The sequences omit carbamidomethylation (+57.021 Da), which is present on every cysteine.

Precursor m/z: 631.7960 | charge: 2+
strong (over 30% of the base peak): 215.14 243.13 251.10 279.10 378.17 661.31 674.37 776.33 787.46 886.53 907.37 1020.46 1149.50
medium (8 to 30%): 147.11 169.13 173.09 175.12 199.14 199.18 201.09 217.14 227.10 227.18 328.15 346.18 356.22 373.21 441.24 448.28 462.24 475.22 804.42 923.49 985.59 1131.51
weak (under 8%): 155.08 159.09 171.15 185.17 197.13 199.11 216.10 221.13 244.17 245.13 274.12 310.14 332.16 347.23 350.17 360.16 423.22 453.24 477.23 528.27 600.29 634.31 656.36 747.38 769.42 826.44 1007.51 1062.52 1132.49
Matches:
1. IELMDWEGNR (almost certain, 99%)
Mods: none
Theoretical neutral mass: 1261.5761 Da
Precursor error: +1.0 ppm
Matched intensity: 45%
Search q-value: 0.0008
Measured neutral mass: 1261.577 Da
Fragment annotation:
imm. W: 159.09
y1: 175.12
a2: 215.14
int. LM-CO: 217.14
b2: 243.13
int. LM: 245.13
y3: 346.18
b3: 356.22
int. LMD: 360.16
y4: 475.22
y5: 661.31
y6: 776.33
y7: 907.37
y8: 1020.46
y9: 1149.50

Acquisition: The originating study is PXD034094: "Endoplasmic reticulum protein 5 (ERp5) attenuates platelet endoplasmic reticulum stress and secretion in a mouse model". The material is from Mus musculus. The sample: genotype: wild type; material: platelet releasate; treatment: thrombin 0.5 U/ml; time: 5 min; sex: male. Proteins were cut into peptides with trypsin. Spectra were recorded on Q Exactive HF using HCD fragmentation.